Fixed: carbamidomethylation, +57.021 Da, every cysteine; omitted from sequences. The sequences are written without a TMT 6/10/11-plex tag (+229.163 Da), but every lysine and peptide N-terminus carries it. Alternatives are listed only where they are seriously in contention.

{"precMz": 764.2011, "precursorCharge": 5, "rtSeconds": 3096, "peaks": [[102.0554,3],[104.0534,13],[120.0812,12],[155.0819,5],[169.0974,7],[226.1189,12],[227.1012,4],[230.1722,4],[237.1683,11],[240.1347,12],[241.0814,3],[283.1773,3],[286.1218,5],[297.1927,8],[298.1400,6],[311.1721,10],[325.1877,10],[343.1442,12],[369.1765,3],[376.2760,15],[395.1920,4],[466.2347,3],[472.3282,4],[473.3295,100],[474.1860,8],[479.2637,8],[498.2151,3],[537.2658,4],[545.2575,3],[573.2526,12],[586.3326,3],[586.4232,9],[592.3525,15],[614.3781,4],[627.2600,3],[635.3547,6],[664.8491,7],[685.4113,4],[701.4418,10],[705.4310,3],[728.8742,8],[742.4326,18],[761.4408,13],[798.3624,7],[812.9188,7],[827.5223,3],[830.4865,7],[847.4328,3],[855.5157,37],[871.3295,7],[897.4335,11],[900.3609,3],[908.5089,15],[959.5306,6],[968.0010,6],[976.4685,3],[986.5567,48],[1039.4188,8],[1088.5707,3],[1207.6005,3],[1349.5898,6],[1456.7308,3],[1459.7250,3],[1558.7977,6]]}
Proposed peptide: IQDVGLMPMGGMVPGAVPAAAPAPEAAEEEDLPK
Est. probability: 99%
Matched intensity: 73%
Protein: Large ribosomal subunit protein bL12m (Mrpl12, D3ZXF9)
Organism: Rattus norvegicus
Neutral mass: 3815.969 Da
Fragment annotation:
102.0554: immonium E
104.0534: immonium M
155.0819: int. PG
169.0974: int. PA
226.1189: int. PGA
227.1012: int. PE
230.1722: tag ion
237.1683: y2^2+
240.1347: int. PAA
286.1218: int. PMG
298.1400: int. APE
311.1721: int. PAAA
325.1877: int. VPGA
343.1442: int. PMGG
369.1765: int. APEA
376.2760: y1
395.1920: int. PAPE
473.3295: y2
474.1860: int. PMGGM
479.2637: int. PAAAPA
537.2658: int. PAPEAA
573.2526: int. PMGGMV
627.2600: int. PEAAEE
685.4113: b4
701.4418: y4
728.8742: y11^2+
742.4326: b5
812.9188: y13^2+
827.5223: a6
830.4865: y5
855.5157: b6
959.5306: y6
968.0010: y17^2+
986.5567: b7
1088.5707: y7
1456.7308: y11
1459.7250: b12
1558.7977: b13

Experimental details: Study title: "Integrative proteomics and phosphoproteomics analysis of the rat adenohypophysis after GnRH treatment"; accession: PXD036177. The sample was prepared from Rattus norvegicus. Conditions of this sample: material: adenohypophysis; multiplexed conditions: negative control and GnRH (gonadorelin) treated. Digestion protease: trypsin. Acquisition: HCD on Q Exactive HF.